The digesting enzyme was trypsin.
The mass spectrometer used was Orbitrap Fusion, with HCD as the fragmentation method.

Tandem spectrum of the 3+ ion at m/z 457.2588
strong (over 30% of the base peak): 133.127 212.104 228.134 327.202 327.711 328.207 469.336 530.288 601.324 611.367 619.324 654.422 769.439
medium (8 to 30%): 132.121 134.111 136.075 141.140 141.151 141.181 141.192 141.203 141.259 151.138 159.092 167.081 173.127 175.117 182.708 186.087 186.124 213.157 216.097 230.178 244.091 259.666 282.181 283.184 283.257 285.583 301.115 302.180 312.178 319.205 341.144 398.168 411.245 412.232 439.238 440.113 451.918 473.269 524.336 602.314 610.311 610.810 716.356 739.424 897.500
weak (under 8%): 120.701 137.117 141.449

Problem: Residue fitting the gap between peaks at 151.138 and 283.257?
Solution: Gap of 132.119 observed, consistent with residue mass 132.120 for lysine (K) with a SILAC label.

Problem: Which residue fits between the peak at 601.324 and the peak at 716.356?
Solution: The residue matching the gap of 115.032 is aspartate (D), residue mass 115.027.

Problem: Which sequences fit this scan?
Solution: {"K(+4.03)PNEGADGQWK(+4.03)K(+4.03)": "very strong, 99%"}

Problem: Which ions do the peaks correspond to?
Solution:
228.134 b4-H2O^2+
133.127 y1-H2O
530.288 b5
654.422 y5
619.324 y11^2+
601.324 b6
469.336 y3
327.202 b3-NH3
212.104 internal PN
327.711 y5^2+
769.439 y6
159.092 imm(W)
283.257 y2
319.205 y5-NH3^2+
716.356 b7
151.138 y1
610.810 y11-NH3^2+
897.500 y8
134.111 y1-NH3
230.178 b2
398.168 internal PNEG
301.115 internal NEG
341.144 internal PNE
412.232 y7-NH3^2+
186.087 internal GQ
610.311 b11^2+
244.091 internal NE
473.269 b4
216.097 internal NE-CO
213.157 b2-NH3

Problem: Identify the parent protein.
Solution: SERPINE1 mRNA-binding protein 1 (SERBP1, Q8NC51), residues 310 to 321.